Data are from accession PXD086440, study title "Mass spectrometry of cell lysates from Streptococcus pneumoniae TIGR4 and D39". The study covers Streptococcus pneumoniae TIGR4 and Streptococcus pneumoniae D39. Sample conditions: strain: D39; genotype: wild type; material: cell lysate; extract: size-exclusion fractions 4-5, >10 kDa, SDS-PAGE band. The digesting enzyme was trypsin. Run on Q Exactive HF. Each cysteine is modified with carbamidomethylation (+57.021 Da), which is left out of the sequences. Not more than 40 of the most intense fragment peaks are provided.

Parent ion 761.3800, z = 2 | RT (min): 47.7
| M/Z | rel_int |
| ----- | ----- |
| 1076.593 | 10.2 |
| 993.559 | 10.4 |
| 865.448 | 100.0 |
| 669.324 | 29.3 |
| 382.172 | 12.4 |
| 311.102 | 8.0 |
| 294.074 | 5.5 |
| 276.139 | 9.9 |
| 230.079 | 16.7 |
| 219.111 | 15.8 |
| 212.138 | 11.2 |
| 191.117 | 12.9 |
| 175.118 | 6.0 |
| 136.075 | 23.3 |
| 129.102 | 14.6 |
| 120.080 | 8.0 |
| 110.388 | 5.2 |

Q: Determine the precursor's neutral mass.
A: M = (m/z − 1.00728) × 2 = 1520.745 Da.

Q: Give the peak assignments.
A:
y1 +R 175.118
y6 669.324
y8 +PV 865.448
y9 +K 993.559
b2 +AF 219.111
b3 +Y 382.172
a2 191.117
YM[Oxidation] internal 311.102
imm(F) 120.080
imm(Y) 136.075

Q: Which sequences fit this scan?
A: {"AFYM[Oxidation]KPVPGNPER": "firm"}